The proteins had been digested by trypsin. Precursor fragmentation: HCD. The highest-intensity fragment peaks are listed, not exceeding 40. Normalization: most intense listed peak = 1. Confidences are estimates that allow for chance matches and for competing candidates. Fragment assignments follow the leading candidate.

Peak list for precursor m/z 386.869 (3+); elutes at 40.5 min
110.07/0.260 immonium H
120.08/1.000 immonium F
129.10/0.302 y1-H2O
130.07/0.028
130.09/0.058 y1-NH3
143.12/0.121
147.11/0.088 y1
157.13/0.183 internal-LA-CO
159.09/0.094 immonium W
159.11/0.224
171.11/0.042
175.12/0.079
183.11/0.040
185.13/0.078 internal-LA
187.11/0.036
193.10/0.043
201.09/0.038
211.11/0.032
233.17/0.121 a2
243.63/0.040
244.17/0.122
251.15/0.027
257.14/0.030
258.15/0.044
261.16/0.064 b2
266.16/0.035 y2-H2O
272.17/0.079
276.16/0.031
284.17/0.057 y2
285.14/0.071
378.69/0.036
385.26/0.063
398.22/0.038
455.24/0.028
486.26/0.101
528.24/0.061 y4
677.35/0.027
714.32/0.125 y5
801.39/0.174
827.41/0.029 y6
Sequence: FLALWDEHK, 99%
PTMs: none | Bond coverage: 6 of 8 | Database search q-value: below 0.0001 | Neutral mass: 1157.585 Da | Stretches of unproven order: F1-L2, D6-E7